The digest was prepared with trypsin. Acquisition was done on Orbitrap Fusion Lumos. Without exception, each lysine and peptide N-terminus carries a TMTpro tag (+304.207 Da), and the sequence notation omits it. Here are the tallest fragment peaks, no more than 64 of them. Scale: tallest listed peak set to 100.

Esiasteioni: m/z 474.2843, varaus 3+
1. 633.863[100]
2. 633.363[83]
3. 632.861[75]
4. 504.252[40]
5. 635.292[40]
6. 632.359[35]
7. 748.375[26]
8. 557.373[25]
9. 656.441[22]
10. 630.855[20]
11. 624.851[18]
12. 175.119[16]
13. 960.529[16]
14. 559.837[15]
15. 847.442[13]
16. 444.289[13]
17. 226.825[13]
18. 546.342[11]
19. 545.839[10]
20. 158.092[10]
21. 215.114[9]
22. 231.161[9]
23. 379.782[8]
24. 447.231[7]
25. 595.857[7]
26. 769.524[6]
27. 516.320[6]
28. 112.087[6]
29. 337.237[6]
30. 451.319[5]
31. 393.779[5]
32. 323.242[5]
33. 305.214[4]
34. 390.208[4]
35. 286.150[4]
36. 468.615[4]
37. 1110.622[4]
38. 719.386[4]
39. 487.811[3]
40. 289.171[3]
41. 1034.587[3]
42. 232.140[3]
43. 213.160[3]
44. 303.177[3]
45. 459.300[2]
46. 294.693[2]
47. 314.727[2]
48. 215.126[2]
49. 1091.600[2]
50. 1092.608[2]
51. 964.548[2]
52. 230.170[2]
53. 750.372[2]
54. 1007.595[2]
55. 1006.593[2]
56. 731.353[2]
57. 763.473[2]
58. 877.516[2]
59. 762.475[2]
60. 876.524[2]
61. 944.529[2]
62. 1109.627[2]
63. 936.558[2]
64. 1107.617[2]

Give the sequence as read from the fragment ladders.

The neutral mass of the precursor (m/z 474.2843, 3+) is 1419.831 Da.

The y-ion series, read from the C-terminus, with a start of 19.018 (water plus a proton):
y1 175.119: +156.101 = R
y2 232.140: +57.021 = G
y3 303.177: +71.037 = A
y4 390.208: +87.031 = S
y5 447.231: +57.023 = G
y6 504.252: +57.021 = G
y7 635.292: +131.040 = M
y8 748.375: +113.083 = L/I
y9 847.442: +99.067 = V
y10 960.529: +113.087 = L/I
Whole peptide (MH+) minus the last y ion: 460.31 = R with the terminal +304.21

For the matched peptide, RLVIMGGSAGR, the calculated mass is 1419.830 Da. These steps cannot tell L from I.

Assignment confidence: almost certain, 99%
Interpreted peaks: 175.12 is y1 | 232.14 is y2 | 303.18 is y3 | 390.21 is y4 | 447.23 is y5 | 504.25 is y6 | 635.29 is y7 | 748.38 is y8 | 847.44 is y9 | 960.53 is y10 | 231.16 is b1++ | 337.24 is b3++ | 393.78 is b4++ | 459.30 is b5++ | 487.81 is b6++ | 516.32 is b7++ | 559.84 is b8++ | 158.09 is y1-NH3 | 215.11 is y2-NH3 | 286.15 is y3-NH3 | 731.35 is y8-NH3 | 557.37 is b2-NH3 | 656.44 is b3-NH3 | 769.52 is b4-NH3 | 112.09 is imm R-NH3 | 305.21 is intact tag